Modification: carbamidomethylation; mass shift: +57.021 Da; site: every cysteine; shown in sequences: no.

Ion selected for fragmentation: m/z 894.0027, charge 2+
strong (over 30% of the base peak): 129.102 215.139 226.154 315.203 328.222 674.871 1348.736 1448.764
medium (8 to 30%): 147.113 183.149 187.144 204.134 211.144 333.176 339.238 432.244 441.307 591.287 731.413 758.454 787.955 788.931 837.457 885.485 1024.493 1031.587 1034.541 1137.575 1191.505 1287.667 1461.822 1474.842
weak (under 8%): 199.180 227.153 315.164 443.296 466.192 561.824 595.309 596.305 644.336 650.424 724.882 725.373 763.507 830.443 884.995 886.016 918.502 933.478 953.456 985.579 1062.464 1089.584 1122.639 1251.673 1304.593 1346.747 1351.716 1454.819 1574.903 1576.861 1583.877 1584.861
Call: LPKPTLIATQEYVEGK
P(correct): 0.99
Calculated monoisotopic mass: 1785.9877 Da; Precursor mass error: +1.8 ppm; Matched intensity: 42%; Cleavages seen: 12 of 15; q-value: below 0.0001; Neutral mass: 1785.991 Da; Residues whose order the peaks leave open: T5-L6, T9-E11
Assignments:
- 129.102: y1-18
- 147.113: y1
- 183.149: a2
- 204.134: y2
- 211.144: b2
- 315.164: y3-18
- 328.222: int TLI
- 333.176: y3
- 339.238: b3
- 432.244: y4
- 595.309: y5
- 650.424: b6
- 724.882: y13(2+)
- 763.507: b7
- 788.931: y14(2+)
- 837.457: y15(2+)
- 884.995: precursor-18(2+)
- 885.485: precursor-17(2+)
- 953.456: y8
- 1024.493: y9
- 1137.575: y10
- 1351.716: y12
- 1448.764: y13
- 1454.819: b13
- 1576.861: y14
- 1583.877: b14

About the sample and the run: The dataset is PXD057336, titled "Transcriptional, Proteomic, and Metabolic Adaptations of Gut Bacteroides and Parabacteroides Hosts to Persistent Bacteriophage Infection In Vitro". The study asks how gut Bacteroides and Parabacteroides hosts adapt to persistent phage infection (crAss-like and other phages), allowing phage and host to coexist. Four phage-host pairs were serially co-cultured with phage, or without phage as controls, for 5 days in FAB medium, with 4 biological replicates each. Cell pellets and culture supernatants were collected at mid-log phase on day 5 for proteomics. Peptides were generated by digestion with trypsin. Acquisition details: instrument Orbitrap Exploris 480, fragmentation HCD.